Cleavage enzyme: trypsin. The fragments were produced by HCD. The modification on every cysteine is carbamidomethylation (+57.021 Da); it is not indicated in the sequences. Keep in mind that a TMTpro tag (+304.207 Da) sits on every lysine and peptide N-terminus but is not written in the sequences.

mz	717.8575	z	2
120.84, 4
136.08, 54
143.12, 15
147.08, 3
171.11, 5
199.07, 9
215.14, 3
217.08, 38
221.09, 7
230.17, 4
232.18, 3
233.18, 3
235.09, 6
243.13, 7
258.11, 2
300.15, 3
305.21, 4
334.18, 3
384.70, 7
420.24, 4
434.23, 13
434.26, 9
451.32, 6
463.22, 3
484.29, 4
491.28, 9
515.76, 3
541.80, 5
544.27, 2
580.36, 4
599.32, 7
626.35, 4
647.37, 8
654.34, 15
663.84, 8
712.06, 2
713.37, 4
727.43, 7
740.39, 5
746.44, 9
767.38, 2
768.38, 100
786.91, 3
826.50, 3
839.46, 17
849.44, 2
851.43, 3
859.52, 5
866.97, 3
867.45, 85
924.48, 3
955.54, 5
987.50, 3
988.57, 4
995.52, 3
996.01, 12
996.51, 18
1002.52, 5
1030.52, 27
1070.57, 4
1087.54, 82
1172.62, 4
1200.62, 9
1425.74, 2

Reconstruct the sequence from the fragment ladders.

The precursor, m/z 717.8575 with charge state 2+, has neutral mass 1433.700 Da.

Take a proton (1.007) as the start and read the b series from the N-terminus:
b1 434.26: +433.25 = E with the terminal +304.21
b2 491.28: +57.02 = G
b3 654.34: +163.06 = Y
b4 768.38: +114.04 = N
b5 867.45: +99.07 = V
b6 1030.52: +163.07 = Y
b7 1087.54: +57.02 = G
b8 1200.62: +113.08 = L/I
Spacing between the final b ion and MH+ minus water: 216.08 = a gap that may be D + T, or E + S (this step gives no order)

Together the steps give EGYNVYGL[216.08], with each open stretch written as its mass. L is written for L/I.

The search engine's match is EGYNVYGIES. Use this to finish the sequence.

216.08 = ES (calculated 216.075)
Peptide mass: 1433.700 Da (calculated).

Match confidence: 99%
Assignments: 136.08 (Imm-Y) | 143.12 (internal GI-CO) | 171.11 (internal GI) | 215.14 (internal IE-CO) | 217.08 (y2-H2O+) | 221.09 (internal GY) | 235.09 (y2+) | 243.13 (internal IE) | 300.15 (internal GIE) | 305.21 (tag ion) | 334.18 (internal YGI) | 434.26 (b1+) | 463.22 (internal YGIE) | 491.28 (b2+) | 626.35 (a3+) | 654.34 (b3+) | 740.39 (a4+) | 768.38 (b4+) | 839.46 (a5+) | 849.44 (b5-H2O+) | 867.45 (b5+) | 1002.52 (a6+) | 1030.52 (b6+) | 1087.54 (b7+) | 1172.62 (a8+) | 1200.62 (b8+)